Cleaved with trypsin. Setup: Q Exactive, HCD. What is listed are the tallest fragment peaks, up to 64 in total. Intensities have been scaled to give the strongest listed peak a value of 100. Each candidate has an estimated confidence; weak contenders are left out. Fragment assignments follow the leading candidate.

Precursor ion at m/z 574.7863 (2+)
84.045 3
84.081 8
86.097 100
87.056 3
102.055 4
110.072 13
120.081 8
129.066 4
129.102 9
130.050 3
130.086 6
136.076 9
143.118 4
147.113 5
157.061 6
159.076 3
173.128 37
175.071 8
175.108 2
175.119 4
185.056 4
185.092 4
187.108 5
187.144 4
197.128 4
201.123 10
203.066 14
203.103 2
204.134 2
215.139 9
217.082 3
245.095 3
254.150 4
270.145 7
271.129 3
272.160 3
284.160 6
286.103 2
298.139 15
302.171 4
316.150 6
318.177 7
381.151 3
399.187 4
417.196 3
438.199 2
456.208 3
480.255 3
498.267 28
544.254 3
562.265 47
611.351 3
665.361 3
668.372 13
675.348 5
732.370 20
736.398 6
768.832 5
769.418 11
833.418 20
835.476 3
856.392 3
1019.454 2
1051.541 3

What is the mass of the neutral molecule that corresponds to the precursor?
1147.558 Da, obtained as 2 × (m/z − 1.00728).

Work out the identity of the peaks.
147.113	y(1)
204.134	y(2)
318.177	y(4)
562.265	y(6)
675.348	y(7)
732.370	y(8)
833.418	y(9)
203.066	b(2)
316.150	b(3)
417.196	b(4)
129.102	y(1)-H2O
130.086	y(1)-NH3
187.108	y(2)-NH3
498.267	y(6)-CH4SO
611.351	y(7)-CH4SO
668.372	y(8)-CH4SO
769.418	y(9)-CH4SO
185.056	b(2)-H2O
298.139	b(3)-H2O
399.187	b(4)-H2O
456.208	b(5)-H2O
175.071	a(2)
159.076	internal-TG
173.128	internal-SL-CO
187.144	internal-LT-CO
197.128	internal-LT-H2O
201.123	internal-SL
215.139	internal-LT
245.095	internal-PM(ox)
254.150	internal-LTG-H2O
272.160	internal-LTG
284.160	internal-SLT-H2O
302.171	internal-SLT
84.081	K-NH3 immonium
86.097	L/I immonium

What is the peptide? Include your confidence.
N(deam)SLTGLPM(ox)GGGK
P(correct): 0.95
Lower-ranked matches: none close